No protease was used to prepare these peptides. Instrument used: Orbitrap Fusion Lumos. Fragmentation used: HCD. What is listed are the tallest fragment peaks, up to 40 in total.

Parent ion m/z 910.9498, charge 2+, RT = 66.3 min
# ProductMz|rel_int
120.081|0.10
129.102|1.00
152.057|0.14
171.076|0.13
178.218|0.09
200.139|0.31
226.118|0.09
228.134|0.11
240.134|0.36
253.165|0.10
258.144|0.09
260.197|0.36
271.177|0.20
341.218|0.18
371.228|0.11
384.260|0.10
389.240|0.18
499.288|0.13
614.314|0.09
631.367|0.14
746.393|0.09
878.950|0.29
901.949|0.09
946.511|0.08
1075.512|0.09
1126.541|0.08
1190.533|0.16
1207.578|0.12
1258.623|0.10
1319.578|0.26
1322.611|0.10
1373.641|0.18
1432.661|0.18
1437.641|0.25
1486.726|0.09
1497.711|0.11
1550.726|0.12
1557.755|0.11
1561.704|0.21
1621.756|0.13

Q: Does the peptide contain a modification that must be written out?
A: Yes. Reportable: oxidation on M8.

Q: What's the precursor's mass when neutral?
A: The value is 1819.885 Da, the product of (m/z − 1.00728) and 2.

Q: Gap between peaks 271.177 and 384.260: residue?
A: Subtraction gives 113.083, which matches the residue mass of leucine or isoleucine (L/I) (113.084).

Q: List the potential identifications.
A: AKAIDDNM(ox)SLDEIEKL (prob. 0.99)

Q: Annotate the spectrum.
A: {"200.139": "b2", "240.134": "internal EK-18", "253.165": "b3-18", "258.144": "internal EK", "260.197": "y2", "271.177": "b3", "371.228": "y3-18", "384.260": "b4", "389.240": "y3", "499.288": "b5", "614.314": "b6", "631.367": "y5", "746.393": "y6", "878.950": "p-64^2+", "901.949": "p-18^2+", "946.511": "y8", "1075.512": "b10", "1126.541": "b11-64", "1190.533": "b11", "1207.578": "y10", "1258.623": "y11-64", "1319.578": "b12", "1322.611": "y11", "1373.641": "y12-64", "1432.661": "b13", "1437.641": "y12", "1486.726": "y13-64", "1497.711": "b14-64", "1550.726": "y13", "1557.755": "y14-64", "1561.704": "b14", "1621.756": "y14"}

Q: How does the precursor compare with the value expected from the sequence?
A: Computed m/z 910.9509, giving -1.3 ppm error.

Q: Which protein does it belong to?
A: Carbamoyl-phosphate synthase [ammonia], mitochondrial (CPS1, P31327), residues 855 to 870.

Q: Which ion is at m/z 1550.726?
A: The peak at m/z 1550.726 is the ion y13, which here means the last 13 residues (IDDNMSLDEIEKL), charge 1+.